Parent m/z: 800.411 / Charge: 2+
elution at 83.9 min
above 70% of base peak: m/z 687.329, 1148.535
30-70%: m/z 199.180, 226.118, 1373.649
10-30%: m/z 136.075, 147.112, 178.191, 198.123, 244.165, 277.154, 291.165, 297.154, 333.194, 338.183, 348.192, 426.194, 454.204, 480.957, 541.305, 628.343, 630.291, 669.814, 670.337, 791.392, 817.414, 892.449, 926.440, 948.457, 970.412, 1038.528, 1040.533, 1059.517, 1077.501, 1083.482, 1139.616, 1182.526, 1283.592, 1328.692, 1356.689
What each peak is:
147.112  y_1 +K
291.165  y_3 +SG
541.305  y_5 +HL
817.414  y_7 +FE
948.457  y_8 +M
1077.501  y_9 +E
1148.535  y_10 +A
1373.649  y_12 +PQ
687.329  y_12++
1059.517  b_9
630.291  y_11-NH3++
199.180  a_2
198.123  PQ-CO internal
226.118  PQ internal
297.154  PQA internal
338.183  HLS internal
426.194  PQAE internal
Potential peptides:
#1 LLPQAEMFEHLSGK	99%
PTMs: none; Molecular formula: C72H114N18O21S; Monoisotopic mass: 1598.8127 Da; Explained intensity: 59%; Bonds covered: 8 of 13; Species: Homo sapiens; Measured neutral mass: 1598.807 Da; Stretches of unproven order: P3-Q4, F8-E9, H10-L11, S12-G13

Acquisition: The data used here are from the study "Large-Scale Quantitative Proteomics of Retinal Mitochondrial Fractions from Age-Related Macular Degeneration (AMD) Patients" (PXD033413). The sample under study is from Homo sapiens. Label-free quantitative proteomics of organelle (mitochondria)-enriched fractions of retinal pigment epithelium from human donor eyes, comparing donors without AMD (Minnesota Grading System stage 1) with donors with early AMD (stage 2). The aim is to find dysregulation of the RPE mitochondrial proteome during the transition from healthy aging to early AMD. Experimental condition: material: retinal pigment epithelium, organelle-enriched fraction; clinical group: early AMD (Minnesota Grading System stage 2). Proteins were cut into peptides with trypsin. The spectra were recorded on Orbitrap Fusion Lumos.